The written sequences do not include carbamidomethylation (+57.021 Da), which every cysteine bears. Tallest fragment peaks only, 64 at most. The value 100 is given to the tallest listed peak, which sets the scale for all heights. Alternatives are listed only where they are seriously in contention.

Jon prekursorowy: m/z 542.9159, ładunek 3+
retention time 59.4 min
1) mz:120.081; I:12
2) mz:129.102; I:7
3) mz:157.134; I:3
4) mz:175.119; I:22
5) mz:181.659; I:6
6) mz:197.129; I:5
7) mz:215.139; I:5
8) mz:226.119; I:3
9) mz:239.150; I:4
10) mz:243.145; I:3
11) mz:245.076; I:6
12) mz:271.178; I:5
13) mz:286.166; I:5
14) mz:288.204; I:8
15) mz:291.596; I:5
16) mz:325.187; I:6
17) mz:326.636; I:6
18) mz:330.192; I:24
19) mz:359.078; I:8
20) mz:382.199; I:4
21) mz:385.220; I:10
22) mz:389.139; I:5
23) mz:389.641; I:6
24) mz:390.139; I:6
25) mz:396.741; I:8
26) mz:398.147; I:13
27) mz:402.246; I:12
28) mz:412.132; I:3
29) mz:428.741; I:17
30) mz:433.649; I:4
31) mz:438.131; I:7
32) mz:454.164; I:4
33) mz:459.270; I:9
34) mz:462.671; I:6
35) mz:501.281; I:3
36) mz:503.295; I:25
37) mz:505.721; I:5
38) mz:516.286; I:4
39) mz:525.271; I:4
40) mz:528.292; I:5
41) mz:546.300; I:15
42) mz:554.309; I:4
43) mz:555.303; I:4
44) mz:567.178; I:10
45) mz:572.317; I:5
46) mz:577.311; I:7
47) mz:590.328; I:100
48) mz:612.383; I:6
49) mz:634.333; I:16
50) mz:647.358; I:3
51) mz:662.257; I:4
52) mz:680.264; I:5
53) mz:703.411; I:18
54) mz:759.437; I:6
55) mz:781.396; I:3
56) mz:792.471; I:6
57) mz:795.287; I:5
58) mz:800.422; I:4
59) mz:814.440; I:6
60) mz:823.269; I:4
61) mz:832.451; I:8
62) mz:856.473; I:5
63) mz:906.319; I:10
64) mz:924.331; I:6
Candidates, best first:
  QKQELDEISTNIR plus an iron(III) ion in place of three protons (+52.911 Da), site not determined	high, 90%
Protein match: ESAT-6-like protein EsxB (esxB, P9WNK5) | Position in protein: 65-77 | Species: Mycobacterium tuberculosis | Observed mass: 1625.726 Da
Annotated peaks:
120.081	b2-18^2+
175.119	y1
239.150	b2-18
243.145	y4-18^2+
245.076	internal-DE
271.178	y2-17
288.204	y2
385.220	b3
389.139	b6-18^2+
398.147	b6^2+
402.246	y3
462.671	b7^2+
503.295	y4
567.178	b4
572.317	y5-18
590.328	y5
662.257	b5-18
680.264	b5
703.411	y6
795.287	b6
814.440	y7-18
832.451	y7
906.319	b7-18
924.331	b7

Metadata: The sample comes from Mycobacterium tuberculosis H37Rv. Protease for the digest: trypsin. The mass spectrometer used for acquisition was Orbitrap Eclipse.